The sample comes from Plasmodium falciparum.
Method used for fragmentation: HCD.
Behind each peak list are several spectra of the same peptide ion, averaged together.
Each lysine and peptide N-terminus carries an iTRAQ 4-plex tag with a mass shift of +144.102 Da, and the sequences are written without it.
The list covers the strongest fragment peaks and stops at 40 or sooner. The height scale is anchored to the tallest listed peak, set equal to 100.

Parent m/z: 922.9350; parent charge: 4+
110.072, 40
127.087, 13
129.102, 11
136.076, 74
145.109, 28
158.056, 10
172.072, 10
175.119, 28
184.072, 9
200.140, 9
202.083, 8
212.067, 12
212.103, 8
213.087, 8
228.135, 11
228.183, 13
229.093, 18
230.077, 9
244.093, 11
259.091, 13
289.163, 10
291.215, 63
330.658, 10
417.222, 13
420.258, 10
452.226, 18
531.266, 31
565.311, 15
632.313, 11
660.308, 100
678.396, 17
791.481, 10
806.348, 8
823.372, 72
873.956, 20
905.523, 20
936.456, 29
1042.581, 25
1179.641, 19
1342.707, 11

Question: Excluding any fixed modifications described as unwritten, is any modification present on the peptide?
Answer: Nope.

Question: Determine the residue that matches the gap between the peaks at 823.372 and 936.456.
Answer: The residue matching the gap of 113.084 is leucine or isoleucine (L/I), residue mass 113.084.

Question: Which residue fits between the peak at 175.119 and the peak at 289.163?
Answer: The gap amounts to 114.044; the matching residue is asparagine (N) at residue mass 114.043.

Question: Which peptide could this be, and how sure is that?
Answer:
1. SANNEYIMNGNLSNNNNNSHYHHNILLYNR (confidence 99%)

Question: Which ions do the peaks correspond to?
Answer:
* 110.07 = H immonium
* 136.08 = Y immonium
* 145.11 = intact tag
* 172.07 = int NG
* 175.12 = y1
* 184.07 = int SN-H2O
* 200.14 = int NL-CO
* 202.08 = int SN
* 228.14 = int NL
* 229.09 = int NN
* 244.09 = int NE
* 289.16 = y2
* 417.22 = b3
* 452.23 = y3
* 531.27 = b4
* 565.31 = y4
* 632.31 = a5
* 660.31 = b5
* 678.40 = y5
* 791.48 = y6
* 806.35 = b6-NH3
* 823.37 = b6
* 905.52 = y7
* 936.46 = b7
* 1042.58 = y8
* 1179.64 = y9
* 1342.71 = y10

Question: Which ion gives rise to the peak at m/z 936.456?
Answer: m/z 936.456 is identified as b7, representing the first 7 residues (SANNEYI), charge 1+.

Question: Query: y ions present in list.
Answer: y1, y2, y3, y4, y5, y6, y7, y8, y9 and y10.

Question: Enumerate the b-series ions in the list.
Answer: b3, b4, b5, b6 and b7.